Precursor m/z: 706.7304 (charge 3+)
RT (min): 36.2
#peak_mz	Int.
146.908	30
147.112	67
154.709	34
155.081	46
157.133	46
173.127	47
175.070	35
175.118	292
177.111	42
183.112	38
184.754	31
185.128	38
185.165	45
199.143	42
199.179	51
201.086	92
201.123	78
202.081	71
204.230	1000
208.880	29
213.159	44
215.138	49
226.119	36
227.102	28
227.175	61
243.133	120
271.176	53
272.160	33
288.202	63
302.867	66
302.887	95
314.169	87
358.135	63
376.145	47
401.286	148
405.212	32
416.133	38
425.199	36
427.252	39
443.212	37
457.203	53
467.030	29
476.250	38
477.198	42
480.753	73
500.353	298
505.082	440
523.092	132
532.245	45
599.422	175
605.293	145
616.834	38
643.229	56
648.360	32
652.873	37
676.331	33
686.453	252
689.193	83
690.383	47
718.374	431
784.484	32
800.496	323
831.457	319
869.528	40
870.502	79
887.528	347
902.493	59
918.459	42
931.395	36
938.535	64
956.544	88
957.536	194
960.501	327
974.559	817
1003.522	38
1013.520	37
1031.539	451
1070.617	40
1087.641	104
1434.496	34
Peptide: KFEAEILEAISSNSVVIIR [99%]
PTMs: none; Chemical formula: C95H160N24O30; Calculated monoisotopic mass: 2117.1732 Da; Cleavages seen: 16 of 18; Protein: ATP-dependent RNA helicase A (Dhx9, O70133); Taxon: Mus musculus; Neutral mass: 2117.169 Da; Order not fixed by the main ion series: K1-E3
Marked peaks: 157.13 -> int. AI-CO; 173.13 -> int. IS-CO; 175.07 -> int. SS; 175.12 -> y1; 183.11 -> int. IS-H2O; 185.13 -> int. AI; 185.17 -> int. VI-CO; 199.14 -> int. VV; 199.18 -> int. IL-CO; 201.09 -> int. EA; 201.12 -> int. IS; 202.08 -> int. SN; 213.16 -> int. VI; 215.14 -> int. EI-CO; 227.18 -> int. IL; 243.13 -> int. EI; 271.18 -> y2-NH3; 272.16 -> int. AIS; 288.20 -> y2; 314.17 -> int. AEI; 376.15 -> int. SSNS; 401.29 -> y3; 405.21 -> b3; 427.25 -> int. AEIL; 443.21 -> int. EAEI; 476.25 -> b4; 477.20 -> int. FEAE; 480.75 -> b8(2+); 500.35 -> y4; 599.42 -> y5; 605.29 -> b5; 686.45 -> y6; 690.38 -> a6; 718.37 -> b6; 800.50 -> y7; 831.46 -> b7; 870.50 -> y8-NH3; 887.53 -> y8; 956.54 -> y9-H2O; 957.54 -> y9-NH3; 960.50 -> b8; 974.56 -> y9; 1013.52 -> b9-H2O; 1031.54 -> b9; 1070.62 -> y10-NH3; 1087.64 -> y10

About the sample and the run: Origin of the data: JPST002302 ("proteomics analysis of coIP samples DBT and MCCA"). Sample source (organism): Mus musculus. Conditions of this sample: treatment: anti-DBT antibody pull-down. The protein sample was treated with trypsin for digestion. MS2 spectra: HCD, acquired on Q Exactive.